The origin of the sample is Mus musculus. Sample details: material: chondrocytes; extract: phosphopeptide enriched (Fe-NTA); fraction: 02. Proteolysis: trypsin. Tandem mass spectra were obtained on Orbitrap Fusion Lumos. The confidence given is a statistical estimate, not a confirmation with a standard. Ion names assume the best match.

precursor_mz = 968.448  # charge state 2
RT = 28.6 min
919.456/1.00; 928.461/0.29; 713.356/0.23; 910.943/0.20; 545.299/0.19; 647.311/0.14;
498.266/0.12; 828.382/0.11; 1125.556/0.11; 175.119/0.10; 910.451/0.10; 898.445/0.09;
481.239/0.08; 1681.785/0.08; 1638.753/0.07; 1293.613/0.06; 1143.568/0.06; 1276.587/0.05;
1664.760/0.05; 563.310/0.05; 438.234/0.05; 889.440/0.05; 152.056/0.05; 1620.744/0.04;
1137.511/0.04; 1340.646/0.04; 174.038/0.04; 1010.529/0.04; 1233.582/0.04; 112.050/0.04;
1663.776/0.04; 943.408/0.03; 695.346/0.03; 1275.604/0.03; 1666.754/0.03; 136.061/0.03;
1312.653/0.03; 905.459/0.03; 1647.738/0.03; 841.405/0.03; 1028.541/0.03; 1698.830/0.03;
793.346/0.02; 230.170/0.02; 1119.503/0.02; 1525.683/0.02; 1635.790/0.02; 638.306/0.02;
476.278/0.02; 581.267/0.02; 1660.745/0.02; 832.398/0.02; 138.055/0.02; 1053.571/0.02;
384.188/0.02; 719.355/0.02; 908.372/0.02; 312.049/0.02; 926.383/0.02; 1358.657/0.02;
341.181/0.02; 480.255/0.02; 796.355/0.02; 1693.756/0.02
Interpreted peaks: 175.119 y1 | 384.188 y3-NH3 | 476.278 b3 | 480.255 y4-H2O | 481.239 y4-NH3 | 498.266 y4 | 545.299 b4-H3PO4 | 581.267 int. PPRDD | 638.306 y11-H2O^2 | 647.311 y11^2 | 695.346 y6-H2O | 713.356 y6 | 719.355 b12-H3PO4^2 | 828.382 y7 | 832.398 b14-H3PO4^2 | 919.456 parent-H3PO4^2 | 926.383 y8-NH3 | 943.408 y8 | 1010.529 b8-H3PO4 | 1125.556 b9-H3PO4 | 1275.604 y11-H2O | 1276.587 y11-NH3 | 1293.613 y11 | 1340.646 b11-H3PO4
Likeliest peptide: (tmtpro)-GGGS(ph)PPRDDSQPPER
Probability correct: 99%
PTMs: a TMTpro tag on the N-terminus and phosphorylation on S4; Formula: C70[13C]7H124N23[15N]2O31P; Explained intensity: 57%; Protein match: Transcription factor IIIB 90 kDa subunit (Brf1, Q8CFK2); Residues whose order the peaks leave open: G1-G3, P5-R7, S10-Q11, P12-E14